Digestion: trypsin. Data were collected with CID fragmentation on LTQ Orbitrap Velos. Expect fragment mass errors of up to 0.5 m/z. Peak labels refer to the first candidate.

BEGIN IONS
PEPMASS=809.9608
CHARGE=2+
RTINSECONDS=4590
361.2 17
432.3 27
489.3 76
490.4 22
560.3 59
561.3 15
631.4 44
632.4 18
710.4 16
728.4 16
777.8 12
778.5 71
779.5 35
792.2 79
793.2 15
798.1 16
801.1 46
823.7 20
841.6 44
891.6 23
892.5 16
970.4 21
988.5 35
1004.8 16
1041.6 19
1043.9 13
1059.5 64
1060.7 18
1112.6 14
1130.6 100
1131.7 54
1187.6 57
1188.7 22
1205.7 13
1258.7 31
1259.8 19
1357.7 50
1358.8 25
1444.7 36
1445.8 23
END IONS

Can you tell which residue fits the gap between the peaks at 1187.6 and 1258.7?
Here the gap is 71.1, a match for alanine (A) with its residue mass of 71.0.

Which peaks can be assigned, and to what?
ion	m/z
y3 +VSR	361.2
y4 +A	432.3
y5 +G	489.3
y6 +A	560.3
y7 +A	631.4
y8 +F	778.5
y9 +L	891.6
y10 +L	1004.8
b7	728.4
b8 +L	841.6
b9 +F	988.5
b10 +A	1059.5
b11 +A	1130.6
b12 +G	1187.6
b13 +A	1258.7
b14 +V	1357.7
b15 +S	1444.7
b7-18	710.4
b9-18	970.4
b10-18	1041.6
b11-18	1112.6
precursor-18^2+	801.1
y5 isotope	490.4
y6 isotope	561.3
y7 isotope	632.4
y8 isotope	779.5
y9 isotope	892.5
b10 isotope	1060.7
b11 isotope	1131.7
b12 isotope	1188.7
b13 isotope	1259.8
b14 isotope	1358.8
b15 isotope	1445.8

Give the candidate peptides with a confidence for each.
TTLVEALLFAAGAVSR
Reliability: high

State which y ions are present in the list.
y3, y4, y5, y6, y7, y8, y9 and y10.

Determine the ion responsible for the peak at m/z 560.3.
What appears at m/z 560.3 is y6, namely the last 6 residues (AGAVSR), charge 1+.

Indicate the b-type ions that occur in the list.
b7, b8, b9, b10, b11, b12, b13, b14 and b15.

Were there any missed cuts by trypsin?
The peptide contains none.